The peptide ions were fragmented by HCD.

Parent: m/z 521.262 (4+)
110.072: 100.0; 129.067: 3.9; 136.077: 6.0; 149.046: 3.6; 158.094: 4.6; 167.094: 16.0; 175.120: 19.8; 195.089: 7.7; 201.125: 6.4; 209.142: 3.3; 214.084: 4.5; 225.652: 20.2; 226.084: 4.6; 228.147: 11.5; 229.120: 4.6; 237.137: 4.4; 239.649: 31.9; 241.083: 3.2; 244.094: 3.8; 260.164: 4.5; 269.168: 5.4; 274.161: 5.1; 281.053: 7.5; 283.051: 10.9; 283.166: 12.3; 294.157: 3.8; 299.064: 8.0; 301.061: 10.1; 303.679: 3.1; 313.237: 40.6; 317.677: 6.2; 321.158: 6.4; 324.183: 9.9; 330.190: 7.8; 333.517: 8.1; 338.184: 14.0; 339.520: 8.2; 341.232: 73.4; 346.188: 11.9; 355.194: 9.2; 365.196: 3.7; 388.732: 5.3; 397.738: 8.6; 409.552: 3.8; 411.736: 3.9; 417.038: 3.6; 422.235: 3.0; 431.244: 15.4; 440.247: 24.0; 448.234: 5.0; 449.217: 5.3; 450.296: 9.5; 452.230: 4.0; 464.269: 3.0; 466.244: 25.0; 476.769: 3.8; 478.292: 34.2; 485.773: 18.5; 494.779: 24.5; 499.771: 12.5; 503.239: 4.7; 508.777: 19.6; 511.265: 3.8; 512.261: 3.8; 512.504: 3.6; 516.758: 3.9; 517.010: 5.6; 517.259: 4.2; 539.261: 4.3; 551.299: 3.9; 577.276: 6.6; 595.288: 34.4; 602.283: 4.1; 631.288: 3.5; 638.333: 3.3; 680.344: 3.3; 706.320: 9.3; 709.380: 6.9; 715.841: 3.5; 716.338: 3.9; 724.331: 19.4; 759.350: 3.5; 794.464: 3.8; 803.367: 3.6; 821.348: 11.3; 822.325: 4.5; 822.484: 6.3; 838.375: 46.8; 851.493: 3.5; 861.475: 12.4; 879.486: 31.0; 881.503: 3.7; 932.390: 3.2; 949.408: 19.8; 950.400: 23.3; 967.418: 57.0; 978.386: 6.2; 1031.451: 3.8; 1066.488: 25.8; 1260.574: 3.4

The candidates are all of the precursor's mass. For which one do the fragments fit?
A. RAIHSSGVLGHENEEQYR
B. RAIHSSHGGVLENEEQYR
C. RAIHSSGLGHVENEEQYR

The answer is RAIHSSGLGHVENEEQYR, option C. Ion matches (b and y): 16 for A, 15 for B and 23 for C.

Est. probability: 99%
Matched peaks:
110.072  immonium H
341.232  b(3)
967.418  y(7)
838.375  y(6)
313.237  a(3)
595.288  y(4)
478.292  b(4)
239.649  b(4) 2+
879.486  b(9)
1066.488  y(8)
466.244  y(3)
440.247  b(9) 2+
950.400  y(7)-NH3
949.408  y(7)-H2O
175.120  y(1)
508.777  b(10) 2+
724.331  y(5)
167.094  int GH-CO
431.244  b(9)-H2O 2+
338.184  y(2)
499.771  b(10)-H2O 2+
861.475  b(9)-H2O
283.166  b(5) 2+
346.188  b(7)-H2O 2+
228.147  b(2)
821.348  y(6)-NH3
450.296  a(4)
706.320  y(5)-H2O
355.194  b(7) 2+
339.520  b(10) 3+
195.089  int GH
709.380  b(7)
577.276  y(4)-H2O
201.125  int VE-CO
321.158  y(2)-NH3
317.677  b(6)-H2O 2+
136.077  immonium Y
517.010  precursor-NH3 4+
449.217  y(3)-NH3
274.161  b(5)-H2O 2+
448.234  y(3)-H2O
229.120  int VE
158.094  y(1)-NH3
226.084  int EN-H2O
237.137  int HV
517.259  precursor-NH3 4+ isotope
602.283  y(9) 2+
716.338  y(12) 2+ isotope
411.736  b(8) 2+
516.758  precursor-H2O 4+
244.094  int EN
294.157  int GHV
365.196  int GLGH
851.493  a(9)
715.841  y(12) 2+
1260.574  y(10)
209.142  int HV-CO